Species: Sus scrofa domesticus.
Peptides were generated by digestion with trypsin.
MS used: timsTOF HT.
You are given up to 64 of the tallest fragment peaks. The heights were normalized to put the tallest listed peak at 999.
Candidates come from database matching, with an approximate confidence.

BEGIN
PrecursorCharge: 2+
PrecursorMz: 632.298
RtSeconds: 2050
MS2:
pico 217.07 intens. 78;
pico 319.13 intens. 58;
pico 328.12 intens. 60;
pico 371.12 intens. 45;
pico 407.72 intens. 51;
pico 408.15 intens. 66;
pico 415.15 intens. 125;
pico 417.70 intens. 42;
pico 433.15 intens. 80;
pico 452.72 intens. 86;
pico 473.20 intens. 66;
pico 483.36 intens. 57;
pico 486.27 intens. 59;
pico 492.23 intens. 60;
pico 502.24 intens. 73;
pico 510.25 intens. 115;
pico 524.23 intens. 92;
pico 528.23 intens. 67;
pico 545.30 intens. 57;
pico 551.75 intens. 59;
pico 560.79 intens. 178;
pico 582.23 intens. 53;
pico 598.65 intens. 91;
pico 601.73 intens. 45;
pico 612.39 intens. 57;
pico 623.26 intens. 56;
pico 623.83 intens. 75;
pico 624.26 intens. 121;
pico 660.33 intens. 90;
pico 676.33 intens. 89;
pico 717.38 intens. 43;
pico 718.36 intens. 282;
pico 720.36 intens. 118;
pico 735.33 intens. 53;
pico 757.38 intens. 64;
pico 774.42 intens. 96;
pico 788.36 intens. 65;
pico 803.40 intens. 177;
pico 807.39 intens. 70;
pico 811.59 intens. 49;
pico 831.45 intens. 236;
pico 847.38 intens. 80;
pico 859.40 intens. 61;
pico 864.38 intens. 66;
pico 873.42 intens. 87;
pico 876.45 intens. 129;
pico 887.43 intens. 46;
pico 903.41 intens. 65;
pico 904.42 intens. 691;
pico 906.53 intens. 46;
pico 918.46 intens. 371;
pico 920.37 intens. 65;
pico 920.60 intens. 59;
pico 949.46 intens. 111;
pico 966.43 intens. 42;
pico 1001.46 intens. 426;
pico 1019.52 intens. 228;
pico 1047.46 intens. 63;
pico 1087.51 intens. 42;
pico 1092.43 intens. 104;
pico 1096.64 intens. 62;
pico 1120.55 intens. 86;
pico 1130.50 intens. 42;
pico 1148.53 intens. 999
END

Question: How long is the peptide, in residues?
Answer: It has 11 residues.

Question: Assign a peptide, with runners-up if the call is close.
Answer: DETSLSRDPFP (prob. 0.99)

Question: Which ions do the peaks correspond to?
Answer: 328.12 b3-H2O; 415.15 b4-H2O; 433.15 b4; 492.23 b9-H2O^2; 510.25 y9^2; 528.23 b5-H2O; 718.36 y6; 831.45 y7; 904.42 b8; 918.46 y8; 1001.46 b9; 1019.52 y9; 1130.50 b10-H2O; 1148.53 b10

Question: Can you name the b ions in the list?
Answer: b4, b8, b9 and b10.

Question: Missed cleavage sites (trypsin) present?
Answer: The peptide has 1, after R7.